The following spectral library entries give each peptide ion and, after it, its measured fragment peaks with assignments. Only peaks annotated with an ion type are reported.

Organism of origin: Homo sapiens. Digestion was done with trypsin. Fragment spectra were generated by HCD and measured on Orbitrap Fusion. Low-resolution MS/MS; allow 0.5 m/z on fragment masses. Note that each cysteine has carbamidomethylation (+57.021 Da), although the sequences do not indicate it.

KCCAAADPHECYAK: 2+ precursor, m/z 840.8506
[904.47,100%] = y7;[777.34,61%] = b7;[905.42,42%] = y7 13C;[1232.62,39%] = y11;[129.19,31%] = y1-H2O;
[1090.55,22%] = y9;[1161.49,19%] = y10;[1552.63,14%] = y13;[670.26,14%] = y5;[1214.56,14%] = y11-H2O;
[1019.37,14%] = y8;[289.16,13%] = b2;[520.18,13%] = b4;[541.24,13%] = y4;[650.85,12%] = b11++;
[807.28,12%] = y6;[1011.51,11%] = b9;[1233.75,10%] = y11 13C;[591.40,10%] = b5;[662.24,10%] = b6
Reliability: 99%